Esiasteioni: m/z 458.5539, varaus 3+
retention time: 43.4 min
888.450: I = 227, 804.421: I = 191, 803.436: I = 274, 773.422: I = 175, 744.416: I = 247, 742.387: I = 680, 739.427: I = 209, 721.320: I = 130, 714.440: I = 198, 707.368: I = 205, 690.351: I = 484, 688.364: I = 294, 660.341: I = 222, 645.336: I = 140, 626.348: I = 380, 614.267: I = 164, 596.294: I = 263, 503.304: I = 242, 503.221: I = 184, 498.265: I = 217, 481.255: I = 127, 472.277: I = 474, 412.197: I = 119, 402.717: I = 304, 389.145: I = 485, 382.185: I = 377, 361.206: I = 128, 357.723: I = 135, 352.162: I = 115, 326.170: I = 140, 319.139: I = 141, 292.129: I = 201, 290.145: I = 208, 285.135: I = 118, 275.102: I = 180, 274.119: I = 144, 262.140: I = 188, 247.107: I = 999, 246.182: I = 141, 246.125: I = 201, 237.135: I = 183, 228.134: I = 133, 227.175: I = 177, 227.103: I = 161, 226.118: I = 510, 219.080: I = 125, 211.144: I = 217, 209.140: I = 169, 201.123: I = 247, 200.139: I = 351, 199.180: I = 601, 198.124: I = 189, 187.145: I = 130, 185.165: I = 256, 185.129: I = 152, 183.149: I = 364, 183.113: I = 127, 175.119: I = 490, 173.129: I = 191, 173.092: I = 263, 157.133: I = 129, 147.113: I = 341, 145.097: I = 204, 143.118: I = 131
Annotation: 147.113 -> y1, 262.140 -> y2, 361.206 -> y3, 498.265 -> y4, 645.336 -> y5, 742.387 -> y6, 292.129 -> b2, 614.267 -> b10++, 274.119 -> b2-H2O, 275.102 -> b2-NH3, 389.145 -> b3-H2O
Likeliest peptide: QYDPQPFHVDK
Certainty: high
Also possible: n/a
Elemental formula: C63H88N16O19 | Calculated monoisotopic mass: 1372.6412 Da | Share of listed intensity explained: 18% | Organism: Cupriavidus metallidurans | Neutral mass: 1372.640 Da

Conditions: Sample from Cupriavidus metallidurans CH34. Sample details: medium: Tris-buffered mineral salt medium with sodium gluconate. enzyme=trypsin. The spectra come from Orbitrap Exploris 480, and fragmentation was by HCD.